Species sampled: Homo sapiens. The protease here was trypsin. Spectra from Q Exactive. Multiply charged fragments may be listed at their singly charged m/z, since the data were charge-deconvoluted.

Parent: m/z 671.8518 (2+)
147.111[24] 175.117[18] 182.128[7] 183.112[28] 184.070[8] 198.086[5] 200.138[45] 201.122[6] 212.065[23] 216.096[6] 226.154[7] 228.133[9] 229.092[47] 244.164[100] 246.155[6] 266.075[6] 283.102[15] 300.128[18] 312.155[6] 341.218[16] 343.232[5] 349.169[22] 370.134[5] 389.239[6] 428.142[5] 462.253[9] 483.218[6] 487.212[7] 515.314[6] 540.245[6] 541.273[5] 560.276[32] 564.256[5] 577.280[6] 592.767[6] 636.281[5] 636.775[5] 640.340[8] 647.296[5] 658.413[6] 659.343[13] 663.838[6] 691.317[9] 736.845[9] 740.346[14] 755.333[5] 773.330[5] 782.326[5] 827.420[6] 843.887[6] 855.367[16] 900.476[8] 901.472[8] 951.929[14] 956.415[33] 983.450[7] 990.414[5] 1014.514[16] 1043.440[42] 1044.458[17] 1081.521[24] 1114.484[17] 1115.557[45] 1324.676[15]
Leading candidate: QVTNGGDGVTAVPK (99%)
Modified residues: none | Monoisotopic mass: 1341.6888 Da | Matched intensity: 41% | Backbone bonds with an ion: 7 of 13 | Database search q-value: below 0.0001 | Source protein: NBAS subunit of NRZ tethering complex (NBAS, A2RRP1) | Organism: Homo sapiens | Precursor neutral mass: 1341.689 Da
What each peak is:
- y1, 147.11
- a2, 200.14
- y2-H2O, 226.15
- b2, 228.13
- internal NGG, 229.09
- y2, 244.16
- b3-NH3, 312.16
- y3, 343.23
- b5-NH3, 483.22
- y5, 515.31
- b6-NH3, 540.25
- y10, 900.48
- y10 M+1, 901.47
- b11-NH3, 983.45
- y11, 1014.51
- b12-H2O, 1081.52
- y12, 1115.56